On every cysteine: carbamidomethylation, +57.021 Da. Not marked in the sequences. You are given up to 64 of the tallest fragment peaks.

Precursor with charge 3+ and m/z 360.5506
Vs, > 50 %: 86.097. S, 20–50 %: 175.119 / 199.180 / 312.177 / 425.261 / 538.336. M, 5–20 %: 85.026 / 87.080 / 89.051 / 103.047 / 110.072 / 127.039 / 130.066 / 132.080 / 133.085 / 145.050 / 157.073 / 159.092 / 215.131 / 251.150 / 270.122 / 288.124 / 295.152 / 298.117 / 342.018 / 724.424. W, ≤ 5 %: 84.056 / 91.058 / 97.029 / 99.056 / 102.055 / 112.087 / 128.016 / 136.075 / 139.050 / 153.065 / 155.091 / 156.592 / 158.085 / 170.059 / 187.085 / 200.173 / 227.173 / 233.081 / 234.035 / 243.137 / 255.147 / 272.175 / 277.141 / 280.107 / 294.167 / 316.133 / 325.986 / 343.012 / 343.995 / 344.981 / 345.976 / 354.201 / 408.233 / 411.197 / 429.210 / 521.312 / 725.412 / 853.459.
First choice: LIEWLLHR (0.99)
Modified residues: none; Elemental formula: C52H82N14O11; Calculated monoisotopic mass: 1078.6287 Da; Intensity explained: 56%; Bond coverage: 5 of 7; Organism: Mus musculus; Neutral mass: 1078.630 Da; Order taken from the database: W4-L5
Interpreted peaks: 86.097 -> imm. L/I, 102.055 -> imm. E, 110.072 -> imm. H, 112.087 -> imm. R-NH3, 156.592 -> y2++, 159.092 -> imm. W, 175.119 -> y1, 199.180 -> a2, 227.173 -> b2, 251.150 -> int LH, 294.167 -> y2-H2O, 295.152 -> y2-NH3, 312.177 -> y2, 354.201 -> y5-NH3++, 408.233 -> y3-NH3, 425.261 -> y3, 429.210 -> int IEW, 521.312 -> y4-NH3, 724.424 -> y5, 853.459 -> y6

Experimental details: The sample is from Mus musculus. Experimental condition: strain: C57BL/6J; material: retina; extract: global proteome (no glycan enrichment). Peptides were produced with trypsin as the protease. The mass spectrometer used for acquisition was LTQ Orbitrap Velos.